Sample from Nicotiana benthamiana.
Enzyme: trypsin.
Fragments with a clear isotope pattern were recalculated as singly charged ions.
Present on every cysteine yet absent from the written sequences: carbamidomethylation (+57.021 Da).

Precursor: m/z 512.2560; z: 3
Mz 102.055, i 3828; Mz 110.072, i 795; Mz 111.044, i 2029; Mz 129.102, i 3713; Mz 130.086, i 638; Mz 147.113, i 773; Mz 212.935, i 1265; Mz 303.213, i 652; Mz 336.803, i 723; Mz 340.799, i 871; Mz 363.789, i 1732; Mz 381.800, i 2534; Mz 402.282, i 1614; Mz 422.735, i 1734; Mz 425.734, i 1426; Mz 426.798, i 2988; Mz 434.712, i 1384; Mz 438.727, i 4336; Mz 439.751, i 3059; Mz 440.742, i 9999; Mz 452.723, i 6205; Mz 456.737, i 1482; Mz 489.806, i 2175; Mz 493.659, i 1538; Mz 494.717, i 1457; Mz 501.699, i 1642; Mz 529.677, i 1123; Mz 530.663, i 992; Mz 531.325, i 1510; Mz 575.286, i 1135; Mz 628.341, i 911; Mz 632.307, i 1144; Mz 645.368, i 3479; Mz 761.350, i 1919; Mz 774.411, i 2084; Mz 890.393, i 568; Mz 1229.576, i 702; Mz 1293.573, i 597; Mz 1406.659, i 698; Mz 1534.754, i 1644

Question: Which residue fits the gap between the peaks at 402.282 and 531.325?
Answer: Gap: 129.043 | Match: glutamate (E) | Residue mass: 129.043

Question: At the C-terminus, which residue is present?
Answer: Lysine [K].

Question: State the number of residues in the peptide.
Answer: 13 residues long.

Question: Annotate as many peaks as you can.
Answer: y1 (147.113), y2 (303.213), y3 (402.282), y4 (531.325), y5 (645.368), y6 (774.411), y11 (1293.573), y12 (1406.659), b5 (575.286), b6 (632.307), b7 (761.350), b8 (890.393), y1-H2O (129.102), y1-NH3 (130.086), y5-NH3 (628.341), y11-CH4SO (1229.576), prec (1534.754), immonium E (102.055)

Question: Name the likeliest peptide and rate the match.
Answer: KLM[Oxidation]ADGEENEVRK
Match probability: 99%